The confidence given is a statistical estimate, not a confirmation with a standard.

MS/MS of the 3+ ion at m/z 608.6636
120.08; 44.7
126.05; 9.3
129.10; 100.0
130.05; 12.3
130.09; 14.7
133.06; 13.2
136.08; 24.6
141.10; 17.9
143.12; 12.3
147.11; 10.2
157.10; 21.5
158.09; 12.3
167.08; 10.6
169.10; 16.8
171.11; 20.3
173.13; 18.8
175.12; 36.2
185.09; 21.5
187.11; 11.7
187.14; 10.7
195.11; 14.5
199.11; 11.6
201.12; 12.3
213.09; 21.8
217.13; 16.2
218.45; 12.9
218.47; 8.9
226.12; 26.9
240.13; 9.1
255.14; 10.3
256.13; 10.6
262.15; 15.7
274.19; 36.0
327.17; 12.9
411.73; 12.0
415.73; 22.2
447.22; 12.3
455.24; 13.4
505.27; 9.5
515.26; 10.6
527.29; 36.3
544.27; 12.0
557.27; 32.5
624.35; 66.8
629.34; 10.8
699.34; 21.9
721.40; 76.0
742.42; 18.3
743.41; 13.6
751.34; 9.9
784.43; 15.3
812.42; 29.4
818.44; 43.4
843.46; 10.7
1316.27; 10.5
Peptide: SPQETRLPPPPPPSAPR, very high, 99%
Modifications: none
Chemical formula: C81H130N24O24
Calculated monoisotopic mass: 1822.9690 Da
Precursor mass error: -0.0 ppm
Bonds covered: 9 of 16
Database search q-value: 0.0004
Peak identities:
y1	175.12
y5	527.29
y6	624.35
y7	721.40
y8	818.44
b2	185.09
b6	699.34
b7	812.42
b8^2	455.24
y1-17	158.09
y2-17	255.14
b2-18	167.08
a2	157.10
a7	784.43
int. PSA	256.13

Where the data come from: Recorded for this sample: material: conidial surface peptides (trypsin shaving); medium: potato dextrose agar. The enzyme used for digestion was trypsin. Mass spectrometer used: Q Exactive HF.